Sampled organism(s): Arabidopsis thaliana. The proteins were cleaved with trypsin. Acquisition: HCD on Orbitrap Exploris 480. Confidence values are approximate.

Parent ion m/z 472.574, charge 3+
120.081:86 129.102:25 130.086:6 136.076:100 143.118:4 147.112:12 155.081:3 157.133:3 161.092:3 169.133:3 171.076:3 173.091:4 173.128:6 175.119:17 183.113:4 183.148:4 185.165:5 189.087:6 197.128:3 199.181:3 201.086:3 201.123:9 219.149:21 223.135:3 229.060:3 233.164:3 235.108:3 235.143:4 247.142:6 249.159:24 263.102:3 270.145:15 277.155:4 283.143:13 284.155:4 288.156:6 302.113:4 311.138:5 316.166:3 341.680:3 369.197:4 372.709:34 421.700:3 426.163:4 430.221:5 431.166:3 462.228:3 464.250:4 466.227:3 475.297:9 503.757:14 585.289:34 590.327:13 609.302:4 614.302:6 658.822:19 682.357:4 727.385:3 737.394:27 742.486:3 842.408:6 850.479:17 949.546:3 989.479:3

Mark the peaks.
imm. F 120.081
imm. Y 136.076
y1 175.119
a2 219.149
y3^2 223.135
int. FD-28 235.108
b2 247.142
int. FD 263.102
int. FY-28 283.143
int. FY 311.138
y5^2 316.166
y6^2 372.709
int. YFD 426.163
y7^2 430.221
y8^2 503.757
y9^2 585.289
y5-17 614.302
y10^2 658.822
y6-17 727.385
b7 842.408
y8-17 989.479

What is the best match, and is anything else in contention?
* VFYFDIGENRR, probability 99%
Probably co-isolated: YLSTVLFDATRK/3 at m/z 471.93, with y1 147.112, b2 277.155, y4 475.297, y5 590.327, y6 737.394, y7 850.479, y8 949.546